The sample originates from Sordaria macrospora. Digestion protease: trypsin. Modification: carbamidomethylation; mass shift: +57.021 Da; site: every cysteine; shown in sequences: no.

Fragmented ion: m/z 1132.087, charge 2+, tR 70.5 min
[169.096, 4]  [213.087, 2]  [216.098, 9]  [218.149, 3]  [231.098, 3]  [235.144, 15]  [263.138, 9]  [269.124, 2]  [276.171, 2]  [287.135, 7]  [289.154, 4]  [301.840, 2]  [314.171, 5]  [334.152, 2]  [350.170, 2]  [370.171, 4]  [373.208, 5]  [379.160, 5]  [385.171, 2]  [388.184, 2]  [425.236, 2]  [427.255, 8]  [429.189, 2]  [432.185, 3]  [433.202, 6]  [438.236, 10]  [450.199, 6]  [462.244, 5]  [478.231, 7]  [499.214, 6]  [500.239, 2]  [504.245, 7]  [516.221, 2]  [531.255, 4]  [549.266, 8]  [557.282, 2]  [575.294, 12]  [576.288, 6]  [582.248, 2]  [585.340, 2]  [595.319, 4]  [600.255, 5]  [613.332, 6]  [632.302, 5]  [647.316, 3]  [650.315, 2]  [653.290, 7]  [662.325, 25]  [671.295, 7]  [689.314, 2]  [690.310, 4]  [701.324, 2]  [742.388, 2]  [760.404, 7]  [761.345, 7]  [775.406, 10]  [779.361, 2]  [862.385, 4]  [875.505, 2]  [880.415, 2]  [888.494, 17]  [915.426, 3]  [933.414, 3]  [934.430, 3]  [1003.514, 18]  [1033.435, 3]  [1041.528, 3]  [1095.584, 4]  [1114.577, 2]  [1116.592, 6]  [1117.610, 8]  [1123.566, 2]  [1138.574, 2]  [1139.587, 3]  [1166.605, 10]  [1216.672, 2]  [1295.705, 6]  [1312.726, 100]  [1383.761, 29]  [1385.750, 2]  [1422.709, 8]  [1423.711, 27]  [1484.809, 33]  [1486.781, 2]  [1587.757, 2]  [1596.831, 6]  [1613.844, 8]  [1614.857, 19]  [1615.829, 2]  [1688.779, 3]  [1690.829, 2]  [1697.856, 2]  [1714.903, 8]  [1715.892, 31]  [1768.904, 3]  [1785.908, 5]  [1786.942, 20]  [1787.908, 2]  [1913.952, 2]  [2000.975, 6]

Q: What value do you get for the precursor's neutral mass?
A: The value is 2262.159 Da, the product of (m/z − 1.00728) and 2.

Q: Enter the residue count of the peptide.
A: 22 residues long.

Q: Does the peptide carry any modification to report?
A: No.

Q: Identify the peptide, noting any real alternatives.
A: YVSGAATETAPVIDLLSHGYAK
Probability correct: 99%

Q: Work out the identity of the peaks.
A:
m/z 1312.726: y12
m/z 1484.809: y14
m/z 1383.761: y13
m/z 662.325: y6
m/z 1003.514: y9
m/z 888.494: y8
m/z 235.144: a2
m/z 575.294: y5
m/z 775.406: y7
m/z 438.236: y4
m/z 263.138: b2
m/z 216.098: internal SGA
m/z 549.266: b6
m/z 1714.903: y16
m/z 1613.844: y15
m/z 761.345: b8-H2O
m/z 287.135: internal SGAA
m/z 478.231: b5
m/z 1116.592: y10
m/z 1596.831: y15-NH3
m/z 1295.705: y12-NH3
m/z 632.302: b7-H2O
m/z 1785.908: y17
m/z 862.385: b9-H2O
m/z 531.255: b6-H2O
m/z 169.096: internal AP
m/z 933.414: b10-H2O
m/z 218.149: y2
m/z 1041.528: y21-H2O 2+
m/z 231.098: internal TE
m/z 1768.904: y17-NH3
m/z 1697.856: y16-NH3
m/z 1123.566: p-NH3 2+
m/z 779.361: b8
m/z 213.087: internal TE-H2O
m/z 350.170: b3
m/z 650.315: b7
m/z 880.415: b9
m/z 429.189: internal HGYA
m/z 425.236: internal PVID

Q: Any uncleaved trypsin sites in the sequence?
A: No, none.